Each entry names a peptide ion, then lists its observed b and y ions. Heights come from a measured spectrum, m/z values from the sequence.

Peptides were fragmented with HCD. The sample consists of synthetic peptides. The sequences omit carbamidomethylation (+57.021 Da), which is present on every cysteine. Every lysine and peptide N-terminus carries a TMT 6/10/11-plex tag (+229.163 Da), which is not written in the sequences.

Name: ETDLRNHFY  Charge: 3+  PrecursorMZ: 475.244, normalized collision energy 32
575.287 : 100 [b(3)]
548.291 : 91 [b(7)^2]
479.761 : 28 [b(6)^2]
425.222 : 22 [y(6)^2]
329.150 : 12 [y(2)]
182.081 : 9 [y(1)]
422.740 : 7 [b(5)^2]
621.825 : 5 [b(8)^2]
359.213 : 4 [b(1)]
460.260 : 4 [b(2)]
958.516 : 3 [b(6)]
688.371 : 2 [b(4)]
736.353 : 1 [y(5)]

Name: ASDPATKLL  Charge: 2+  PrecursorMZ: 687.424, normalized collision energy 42
503.266 : 100 [b(3)]
871.581 : 34 [y(6)]
301.207 : 18 [b(1)]
388.239 : 12 [b(2)]
565.335 : 11 [b(7)^2]
602.444 : 9 [y(3)]
703.492 : 8 [y(4)]
671.356 : 6 [b(5)]
772.404 : 4 [b(6)]
621.877 : 3 [b(8)^2]
774.529 : 3 [y(5)]
600.319 : 2 [b(4)]
1073.640 : 2 [y(8)]
986.608 : 1 [y(7)]

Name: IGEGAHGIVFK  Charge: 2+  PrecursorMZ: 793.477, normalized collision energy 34
792.518 : 100 [y(5)]
376.276 : 95 [y(1)]
523.344 : 87 [y(2)]
794.436 : 81 [b(6)]
343.254 : 73 [b(1)]
657.377 : 64 [b(5)]
1243.700 : 64 [y(10)]
529.318 : 60 [b(3)]
964.541 : 60 [b(8)]
929.577 : 59 [y(6)]
851.457 : 55 [b(7)]
1063.610 : 43 [b(9)]
1057.636 : 41 [y(8)]
586.340 : 30 [b(4)]
1210.678 : 23 [b(10)]
735.497 : 22 [y(4)]
400.276 : 20 [b(2)]
426.232 : 19 [b(7)^2]
532.309 : 12 [b(9)^2]
465.292 : 11 [y(6)^2]

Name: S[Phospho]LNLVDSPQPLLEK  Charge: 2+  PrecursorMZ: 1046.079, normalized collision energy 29
1140.683 : 100 [y(8)]
951.475 : 75 [b(6)]
828.539 : 69 [y(5)]
376.276 : 57 [y(1)]
1053.651 : 51 [y(7)]
836.448 : 37 [b(5)]
1255.710 : 37 [y(9)]
505.318 : 34 [y(2)]
397.169 : 29 [b(1)]
618.402 : 24 [y(3)]
737.380 : 24 [b(4)]
624.296 : 19 [b(3)]
1354.778 : 17 [y(10)]
1263.618 : 12 [b(9)]
1038.507 : 11 [b(7)]
1467.862 : 6 [y(11)]
1581.905 : 6 [y(12)]
956.598 : 5 [y(6)]
510.253 : 4 [b(2)]
1694.989 : 4 [y(13)]
731.486 : 3 [y(4)]
527.329 : 2 [y(7)^2]
1473.755 : 2 [b(11)]
1586.839 : 2 [b(12)]
1715.882 : 2 [b(13)]

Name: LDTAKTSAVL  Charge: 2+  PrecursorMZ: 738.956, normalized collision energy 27
673.408 : 100 [b(9)^2]
623.874 : 47 [b(8)^2]
458.281 : 25 [b(2)]
588.355 : 13 [b(7)^2]
343.254 : 10 [b(1)]
494.316 : 9 [b(5)^2]
1019.630 : 9 [y(8)]
544.839 : 7 [b(6)^2]
1134.657 : 4 [y(9)]
231.170 : 2 [y(2)]
559.329 : 2 [b(3)]
630.366 : 2 [b(4)]
847.545 : 2 [y(6)]
918.582 : 2 [y(7)]

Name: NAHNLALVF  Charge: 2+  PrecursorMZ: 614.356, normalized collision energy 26
425.740 : 100 [b(6)^2]
482.282 : 72 [b(7)^2]
390.222 : 24 [b(5)^2]
531.817 : 14 [b(8)^2]
333.680 : 11 [b(4)^2]
850.473 : 6 [b(6)]
963.557 : 5 [b(7)]
265.155 : 3 [y(2)]
552.309 : 3 [b(3)]
779.436 : 3 [b(5)]
666.352 : 2 [b(4)]

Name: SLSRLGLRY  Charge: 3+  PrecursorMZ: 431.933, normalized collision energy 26
508.288 : 100 [y(4)]
621.372 : 72 [y(5)]
337.213 : 56 [b(4)^2]
430.286 : 55 [b(2)]
478.808 : 32 [b(7)^2]
422.266 : 30 [b(6)^2]
517.318 : 24 [b(3)]
182.081 : 21 [y(1)]
317.202 : 14 [b(1)]
489.298 : 14 [y(8)^2]
451.266 : 12 [y(3)]
311.190 : 5 [y(5)^2]
338.182 : 5 [y(2)]

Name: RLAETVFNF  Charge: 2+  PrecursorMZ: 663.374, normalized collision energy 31
580.835 : 100 [b(8)^2]
523.813 : 71 [b(7)^2]
450.279 : 53 [b(6)^2]
899.551 : 39 [b(6)]
280.129 : 27 [y(2)]
1046.620 : 27 [b(7)]
400.745 : 26 [b(5)^2]
800.483 : 18 [b(5)]
166.086 : 12 [y(1)]
350.221 : 12 [b(4)^2]
699.435 : 10 [b(4)]
1160.662 : 8 [b(8)]
427.198 : 7 [y(3)]
386.271 : 5 [b(1)]
570.393 : 4 [b(3)]
499.355 : 2 [b(2)]